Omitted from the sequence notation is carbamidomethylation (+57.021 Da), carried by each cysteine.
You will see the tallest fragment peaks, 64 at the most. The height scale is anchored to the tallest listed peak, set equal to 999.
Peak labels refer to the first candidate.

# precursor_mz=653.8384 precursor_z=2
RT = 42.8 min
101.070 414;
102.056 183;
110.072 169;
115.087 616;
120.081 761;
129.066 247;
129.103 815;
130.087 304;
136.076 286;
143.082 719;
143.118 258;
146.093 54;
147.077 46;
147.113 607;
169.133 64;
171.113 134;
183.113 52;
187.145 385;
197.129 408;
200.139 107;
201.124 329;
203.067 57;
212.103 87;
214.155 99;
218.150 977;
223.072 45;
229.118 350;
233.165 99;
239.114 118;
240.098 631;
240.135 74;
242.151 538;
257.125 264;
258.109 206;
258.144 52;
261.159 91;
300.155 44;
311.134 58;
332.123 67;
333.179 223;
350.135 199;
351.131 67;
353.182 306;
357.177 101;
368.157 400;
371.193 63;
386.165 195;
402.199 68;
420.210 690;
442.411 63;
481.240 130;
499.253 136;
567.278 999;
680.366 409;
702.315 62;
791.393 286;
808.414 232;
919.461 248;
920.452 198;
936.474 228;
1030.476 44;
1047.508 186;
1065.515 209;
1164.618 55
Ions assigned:
- y1 +K, 147.113
- y2 +A, 218.150
- y3 +D, 333.179
- y4 +S, 420.210
- y5 +F, 567.278
- y6 +L, 680.366
- y7 +Q, 808.414
- y8 +Q, 936.474
- y9 +E, 1065.515
- b2 +AA, 143.082
- b3 +V, 242.151
- b4 +E, 371.193
- b5 +Q, 499.253
- y1-H2O, 129.103
- y1-NH3, 130.087
- y2-H2O, 200.139
- y2-NH3, 201.124
- y4-H2O, 402.199
- y7-NH3, 791.393
- y8-NH3, 919.461
- y9-H2O, 1047.508
- b4-H2O, 353.182
- b5-H2O, 481.240
- a2, 115.087
- a3, 214.155
- internal AV-CO, 143.118
- internal AV, 171.113
- internal SD, 203.067
- internal VE, 229.118
- internal LF-CO, 233.165
- internal EQ-H2O, 240.098
- internal QQ, 257.125
- internal EQ, 258.109
- internal LF, 261.159
- internal AVE, 300.155
- internal FSD-H2O, 332.123
- internal FSD, 350.135
- internal VEQ, 357.177
- internal EQQ-H2O, 368.157
- internal EQQ, 386.165
- immonium Q, 101.070
- immonium E, 102.056
- immonium F, 120.081
Rank 1: AAVEQQLFSDAK (secure, 99%)
Molecular formula: C57H91N15O20 | Monoisotopic mass: 1305.6565 Da | Precursor error: +4.4 ppm | Matched intensity: 84% | Cleavages seen: 10 of 11 | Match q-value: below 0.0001 | Protein: TraB/GumN family protein (FUT82_10510, A0A0B7GUG8) | Observed mass: 1305.662 Da | Order not shown by the fragments: none

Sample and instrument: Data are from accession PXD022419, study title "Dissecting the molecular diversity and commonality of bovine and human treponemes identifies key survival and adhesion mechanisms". Sample conditions: material: cell pellet. Proteins were cut into peptides with trypsin. For these measurements the instrument was Q Exactive.